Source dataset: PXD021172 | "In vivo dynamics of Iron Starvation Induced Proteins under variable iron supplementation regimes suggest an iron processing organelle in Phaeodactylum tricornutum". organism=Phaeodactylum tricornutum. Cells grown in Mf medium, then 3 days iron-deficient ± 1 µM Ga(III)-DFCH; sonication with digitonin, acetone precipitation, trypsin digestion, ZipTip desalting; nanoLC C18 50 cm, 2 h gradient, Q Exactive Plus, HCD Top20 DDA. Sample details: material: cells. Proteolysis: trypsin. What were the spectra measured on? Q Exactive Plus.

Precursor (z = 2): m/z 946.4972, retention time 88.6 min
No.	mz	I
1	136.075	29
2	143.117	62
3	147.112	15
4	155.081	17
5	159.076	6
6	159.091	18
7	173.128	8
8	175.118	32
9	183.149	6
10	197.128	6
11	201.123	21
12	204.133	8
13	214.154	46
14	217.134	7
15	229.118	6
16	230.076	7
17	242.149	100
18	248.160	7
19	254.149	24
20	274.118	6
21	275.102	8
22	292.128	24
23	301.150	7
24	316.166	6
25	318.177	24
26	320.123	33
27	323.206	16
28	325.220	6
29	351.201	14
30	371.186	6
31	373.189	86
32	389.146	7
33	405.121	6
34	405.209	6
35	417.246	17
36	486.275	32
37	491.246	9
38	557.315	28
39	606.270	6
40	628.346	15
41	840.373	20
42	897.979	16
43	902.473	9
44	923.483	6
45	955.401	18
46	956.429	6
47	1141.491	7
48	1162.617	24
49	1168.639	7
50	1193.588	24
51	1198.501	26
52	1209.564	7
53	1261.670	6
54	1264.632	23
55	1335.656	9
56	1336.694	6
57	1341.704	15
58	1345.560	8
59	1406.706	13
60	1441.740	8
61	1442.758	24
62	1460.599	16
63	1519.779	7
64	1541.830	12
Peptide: (cam)-LAMLAAAGFMAQELVNGK (likely, 70%); or anything else (unlikely, 30%)
Peaks accounted for: 147.112 [y1+ +K] | 204.133 [y2+ +G] | 318.177 [y3+ +N] | 417.246 [y4+ +V] | 1193.588 [y11+] | 1264.632 [y12+ +A] | 1335.656 [y13+ +A] | 1406.706 [y14+ +A] | 1519.779 [y15+ +L] | 242.149 [b2+ +(cam)-LA] | 373.189 [b3+ +M] | 486.275 [b4+ +L] | 557.315 [b5+ +A] | 628.346 [b6+ +A] | 301.150 [y3-NH3+] | 143.117 [a1+] | 214.154 [a2+] | 316.166 [int. AML]